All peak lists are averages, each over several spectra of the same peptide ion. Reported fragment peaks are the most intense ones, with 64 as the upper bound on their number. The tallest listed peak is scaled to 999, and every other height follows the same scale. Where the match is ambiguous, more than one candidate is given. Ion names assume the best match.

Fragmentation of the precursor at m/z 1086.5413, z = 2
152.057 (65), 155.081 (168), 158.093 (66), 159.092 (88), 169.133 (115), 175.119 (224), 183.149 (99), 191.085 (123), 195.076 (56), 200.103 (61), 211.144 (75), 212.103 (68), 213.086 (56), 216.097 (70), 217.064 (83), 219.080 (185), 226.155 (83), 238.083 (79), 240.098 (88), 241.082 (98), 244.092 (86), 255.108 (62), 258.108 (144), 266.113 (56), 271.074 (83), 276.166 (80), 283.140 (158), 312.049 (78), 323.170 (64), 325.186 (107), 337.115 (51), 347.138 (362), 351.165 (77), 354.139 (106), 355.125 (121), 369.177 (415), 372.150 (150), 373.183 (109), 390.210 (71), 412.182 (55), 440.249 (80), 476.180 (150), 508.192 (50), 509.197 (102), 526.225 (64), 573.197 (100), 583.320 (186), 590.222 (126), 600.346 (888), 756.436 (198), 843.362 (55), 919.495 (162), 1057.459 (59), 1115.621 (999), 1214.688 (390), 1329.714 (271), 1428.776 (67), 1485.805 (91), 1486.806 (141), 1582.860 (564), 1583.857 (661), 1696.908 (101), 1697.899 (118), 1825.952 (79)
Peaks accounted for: y1 +R = 175.119 | y2 +T = 276.166 | y3 +N = 390.210 | y5 +PI = 600.346 | y7 +GV = 756.436 | y8 +Y = 919.495 | y10 +PV = 1115.621 | y11 +V = 1214.688 | y12 +D = 1329.714 | y13 +V = 1428.776 | y14 +G = 1485.805 | y15 +P = 1582.860 | y16 +N = 1696.908 | y17 +E = 1825.952 | b2 +M(+15.99)A = 219.080 | b3 +Q = 347.138 | b4 +E = 476.180 | b5 +N = 590.222 | b8 +PGV = 843.362 | b10 +DV = 1057.459 | y1-NH3 = 158.093 | y3-NH3 = 373.183 | y5-NH3 = 583.320 | b2-CH4SO = 155.081 | b3-CH4SO = 283.140 | b4-CH4SO = 412.182 | b5-CH4SO = 526.225 | b5-NH3 = 573.197 | a2 = 191.085 | internal PI-CO = 183.149 | internal AQ = 200.103 | internal PI = 211.144 | internal NP = 212.103 | internal NT = 216.097 | internal QE-H2O = 240.098 | internal EN = 244.092 | internal QE = 258.108 | internal PIN = 325.186 | internal QEN-H2O = 354.139 | internal PGVD = 369.177 | internal QEN = 372.150 | y14 isotope = 1486.806 | y15 isotope = 1583.857 | y16 isotope = 1697.899
Peptide candidates:
1) M(+15.99)AQENPGVDVPVYGVPINTR, probability 75%
2) M(+15.99)AQENPGVN(+0.98)VPVYGVPINTR, probability 15%

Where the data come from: The biological source of the sample is Escherichia coli. The experiment used HCD for fragmentation.